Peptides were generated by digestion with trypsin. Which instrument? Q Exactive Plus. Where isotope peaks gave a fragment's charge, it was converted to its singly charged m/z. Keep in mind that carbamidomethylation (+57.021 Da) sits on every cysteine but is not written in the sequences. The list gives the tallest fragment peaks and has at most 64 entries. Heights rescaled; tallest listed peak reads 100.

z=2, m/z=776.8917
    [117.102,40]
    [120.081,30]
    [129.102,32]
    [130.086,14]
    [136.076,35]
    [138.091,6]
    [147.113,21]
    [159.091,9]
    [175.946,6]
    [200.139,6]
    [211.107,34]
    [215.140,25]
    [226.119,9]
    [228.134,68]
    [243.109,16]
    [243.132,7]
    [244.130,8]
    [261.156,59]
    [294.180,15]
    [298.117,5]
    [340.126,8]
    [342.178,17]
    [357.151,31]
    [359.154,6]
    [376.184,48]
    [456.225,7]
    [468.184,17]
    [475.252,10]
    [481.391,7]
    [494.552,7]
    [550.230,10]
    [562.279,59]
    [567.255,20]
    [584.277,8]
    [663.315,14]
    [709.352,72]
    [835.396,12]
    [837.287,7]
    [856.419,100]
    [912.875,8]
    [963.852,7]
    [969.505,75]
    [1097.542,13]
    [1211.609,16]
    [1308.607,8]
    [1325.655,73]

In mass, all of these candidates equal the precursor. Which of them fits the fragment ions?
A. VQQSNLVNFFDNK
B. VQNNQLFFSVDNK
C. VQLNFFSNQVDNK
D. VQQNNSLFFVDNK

B
Matched b and y fragment ions: 6 for A, 14 for B, 7 for C and 9 for D.

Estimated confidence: secure, 99%
Explained peaks: 120.081 imm F; 129.102 y_1-H2O; 130.086 y_1-NH3; 147.113 y_1; 200.139 a_2; 211.107 b_2-NH3; 228.134 b_2; 243.109 int. QN; 244.130 y_2-NH3; 261.156 y_2; 342.178 b_3; 357.151 int. QNN; 359.154 y_3-NH3; 376.184 y_3; 456.225 b_4; 475.252 y_4; 562.279 y_5; 567.255 b_5-NH3; 584.277 b_5; 709.352 y_6; 856.419 y_7; 969.505 y_8; 1211.609 y_10; 1308.607 y_11-NH3; 1325.655 y_11